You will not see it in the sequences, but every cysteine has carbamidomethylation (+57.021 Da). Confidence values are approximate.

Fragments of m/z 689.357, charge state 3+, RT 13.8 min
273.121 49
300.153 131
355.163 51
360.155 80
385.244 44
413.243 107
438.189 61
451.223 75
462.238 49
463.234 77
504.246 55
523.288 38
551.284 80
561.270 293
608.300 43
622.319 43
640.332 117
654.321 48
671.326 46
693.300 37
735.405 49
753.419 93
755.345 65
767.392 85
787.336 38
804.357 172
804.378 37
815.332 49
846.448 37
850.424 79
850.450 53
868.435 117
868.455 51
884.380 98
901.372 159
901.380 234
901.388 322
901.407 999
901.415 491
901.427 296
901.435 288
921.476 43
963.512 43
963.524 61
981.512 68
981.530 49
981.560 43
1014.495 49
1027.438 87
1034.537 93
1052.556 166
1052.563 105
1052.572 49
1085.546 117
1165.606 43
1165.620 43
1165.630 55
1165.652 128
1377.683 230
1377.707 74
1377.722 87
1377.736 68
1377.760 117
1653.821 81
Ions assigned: 504.25 = y5; 561.27 = y6 +G; 804.36 = y8 +NE; 901.42 = y9 +P; 1014.50 = y10 +I; 1085.55 = y11 +A; 1653.82 = y17; 300.15 = b3 +LAD; 413.24 = b4 +L; 767.39 = b8; 868.44 = b9 +T; 981.53 = b10 +I; 1052.56 = b11 +A; 1165.65 = b12 +I; 787.34 = y8-NH3; 884.38 = y9-NH3; 850.42 = b9-H2O; 963.51 = b10-H2O; 1034.54 = b11-H2O; 385.24 = a4; 273.12 = internal SNA; 355.16 = internal PEGA
First choice: LADLPEGATIAIPNEGSNAGR [80%]; or IADLPEGATIAIPNEGSNAGR [20%]
Mass alone cannot separate the I and L versions.
Observed mass: 2065.049 Da

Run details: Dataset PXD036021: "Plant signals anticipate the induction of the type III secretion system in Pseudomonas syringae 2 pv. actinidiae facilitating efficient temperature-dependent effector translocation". Taxon: Pseudomonas syringae. Secretome of Pseudomonas syringae pv. actinidiae biovar 3 was compared after 24 h in hrp-inducing minimal medium with or without kiwifruit or tomato leaf extract. The study asks how plant signals and temperature affect type III secretion and protein secretion. The protease used was trypsin. Run on TripleTOF 5600.